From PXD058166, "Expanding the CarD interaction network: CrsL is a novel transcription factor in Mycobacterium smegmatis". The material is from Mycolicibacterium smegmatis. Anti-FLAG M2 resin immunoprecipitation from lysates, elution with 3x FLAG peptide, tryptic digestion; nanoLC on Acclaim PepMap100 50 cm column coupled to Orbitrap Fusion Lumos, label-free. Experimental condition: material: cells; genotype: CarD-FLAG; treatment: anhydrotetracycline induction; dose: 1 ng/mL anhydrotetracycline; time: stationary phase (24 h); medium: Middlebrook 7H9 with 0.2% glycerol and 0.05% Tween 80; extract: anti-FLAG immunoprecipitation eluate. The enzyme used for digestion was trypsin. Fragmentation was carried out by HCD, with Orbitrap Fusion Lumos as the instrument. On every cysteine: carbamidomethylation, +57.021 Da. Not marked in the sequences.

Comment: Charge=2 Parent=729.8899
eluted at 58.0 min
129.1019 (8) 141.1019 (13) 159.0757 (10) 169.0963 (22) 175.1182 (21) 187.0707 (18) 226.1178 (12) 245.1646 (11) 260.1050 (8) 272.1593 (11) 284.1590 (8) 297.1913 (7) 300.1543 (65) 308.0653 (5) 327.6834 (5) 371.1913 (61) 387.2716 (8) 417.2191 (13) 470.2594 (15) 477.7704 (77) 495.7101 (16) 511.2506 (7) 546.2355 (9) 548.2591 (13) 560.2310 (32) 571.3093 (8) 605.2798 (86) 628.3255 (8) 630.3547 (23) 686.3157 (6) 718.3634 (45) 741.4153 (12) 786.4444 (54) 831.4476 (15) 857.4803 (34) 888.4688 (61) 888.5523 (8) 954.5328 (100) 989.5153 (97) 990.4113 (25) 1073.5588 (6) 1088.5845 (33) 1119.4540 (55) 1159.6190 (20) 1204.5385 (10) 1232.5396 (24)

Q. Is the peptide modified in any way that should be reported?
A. None to report.

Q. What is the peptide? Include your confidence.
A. DALAVTGLLGMQNR
P(correct): 99%

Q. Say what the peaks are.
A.
m/z 159.08: a2
m/z 175.12: y1
m/z 187.07: b2
m/z 260.11: int. MQ
m/z 272.16: a3
m/z 300.15: b3
m/z 371.19: b4
m/z 417.22: y3
m/z 470.26: b5
m/z 548.26: y4
m/z 571.31: b6
m/z 605.28: y5
m/z 628.33: b7
m/z 718.36: y6
m/z 741.42: b8
m/z 831.45: y7
m/z 888.47: y8
m/z 989.52: y9
m/z 1088.58: y10
m/z 1159.62: y11